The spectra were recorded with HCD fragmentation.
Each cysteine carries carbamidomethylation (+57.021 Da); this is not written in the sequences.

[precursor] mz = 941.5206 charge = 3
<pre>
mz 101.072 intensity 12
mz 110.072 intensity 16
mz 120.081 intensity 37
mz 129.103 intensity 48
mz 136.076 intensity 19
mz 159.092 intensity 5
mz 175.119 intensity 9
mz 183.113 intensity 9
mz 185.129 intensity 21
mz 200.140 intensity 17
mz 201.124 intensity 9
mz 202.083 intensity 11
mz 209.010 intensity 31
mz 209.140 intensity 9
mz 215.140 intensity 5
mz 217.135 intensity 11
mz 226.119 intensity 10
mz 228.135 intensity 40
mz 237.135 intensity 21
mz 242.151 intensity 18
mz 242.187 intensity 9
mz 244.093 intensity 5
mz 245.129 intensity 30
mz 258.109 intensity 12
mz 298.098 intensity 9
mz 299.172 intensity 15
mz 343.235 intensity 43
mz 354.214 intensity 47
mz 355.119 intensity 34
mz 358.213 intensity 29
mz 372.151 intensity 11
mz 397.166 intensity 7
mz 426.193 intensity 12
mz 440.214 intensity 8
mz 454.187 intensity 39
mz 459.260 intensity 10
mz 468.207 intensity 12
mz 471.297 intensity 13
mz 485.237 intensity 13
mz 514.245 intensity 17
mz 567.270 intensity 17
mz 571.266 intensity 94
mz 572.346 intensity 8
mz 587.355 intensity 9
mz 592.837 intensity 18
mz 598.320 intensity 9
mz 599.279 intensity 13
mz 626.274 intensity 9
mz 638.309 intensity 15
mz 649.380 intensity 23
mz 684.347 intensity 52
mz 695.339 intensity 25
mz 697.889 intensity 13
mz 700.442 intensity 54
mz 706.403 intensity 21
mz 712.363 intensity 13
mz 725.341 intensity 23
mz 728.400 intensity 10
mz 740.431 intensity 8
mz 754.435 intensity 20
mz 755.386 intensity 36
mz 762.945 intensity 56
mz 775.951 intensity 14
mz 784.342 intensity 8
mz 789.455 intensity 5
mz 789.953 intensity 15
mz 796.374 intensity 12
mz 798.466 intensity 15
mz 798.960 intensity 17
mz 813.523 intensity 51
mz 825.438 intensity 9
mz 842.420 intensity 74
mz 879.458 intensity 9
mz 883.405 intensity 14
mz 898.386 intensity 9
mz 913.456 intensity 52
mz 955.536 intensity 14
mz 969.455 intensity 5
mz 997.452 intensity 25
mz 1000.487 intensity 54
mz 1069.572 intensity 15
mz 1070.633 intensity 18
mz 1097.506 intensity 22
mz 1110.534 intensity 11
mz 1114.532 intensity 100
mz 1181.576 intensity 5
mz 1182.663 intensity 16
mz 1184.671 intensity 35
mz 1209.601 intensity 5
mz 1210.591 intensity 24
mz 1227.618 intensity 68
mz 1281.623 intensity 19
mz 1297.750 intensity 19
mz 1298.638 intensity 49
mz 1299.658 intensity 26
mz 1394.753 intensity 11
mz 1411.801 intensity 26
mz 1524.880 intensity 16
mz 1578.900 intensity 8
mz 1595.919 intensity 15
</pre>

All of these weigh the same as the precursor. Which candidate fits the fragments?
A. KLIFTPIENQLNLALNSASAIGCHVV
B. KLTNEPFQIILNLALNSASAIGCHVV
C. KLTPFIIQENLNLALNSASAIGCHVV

KLTPFIIQENLNLALNSASAIGCHVV, choice C. How many b and y ions match? 25 for A, 24 for B and 28 for C.

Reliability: 0.90
Assignments: y11 at 1114.532, y5 at 571.266, y8 at 842.420, y12 at 1227.618, b13++ at 762.945, y10 at 1000.487, b6 at 700.442, y6 at 684.347, y9 at 913.456, b7 at 813.523, y3 at 354.214, b3 at 343.235, internal-NL at 228.135, internal-GCHV at 454.187, imm(F) at 120.081, y7 at 755.386, b10 at 1184.671, internal-GCH at 355.119, internal-PF at 245.129, internal-PFI at 358.213, b12 at 1411.801, y12-NH3 at 1210.591, b11++ at 649.380, y11-NH3 at 1097.506, internal-HV at 237.135, internal-LA at 185.129, b12++ at 706.403, b13-NH3++ at 754.435, b11 at 1297.750, y13-NH3 at 1281.623, b9 at 1070.633, b10++ at 592.837, internal-IQ at 242.151, internal-NL-CO at 200.140, y4 at 514.245, b13 at 1524.880, imm(H) at 110.072, b14++ at 798.466, internal-NLA at 299.172, b14 at 1595.919, b14-NH3++ at 789.953, b17++ at 955.536, internal-IQEN at 485.237, b8++ at 471.297, b12-NH3++ at 697.889, internal-QE at 258.109, imm(Q) at 101.072, internal-NS at 202.083, internal-PF-CO at 217.135, internal-QEN at 372.151, internal-PFIIQE at 728.400, internal-LTPF at 459.260, b5 at 587.355, b2 at 242.187, internal-HV-CO at 209.140, internal-CH at 298.098, b14-NH3 at 1578.900, internal-CHV at 397.166, b14-H2O++ at 789.455, internal-EN at 244.093, y12-H2O at 1209.601, internal-LT at 215.140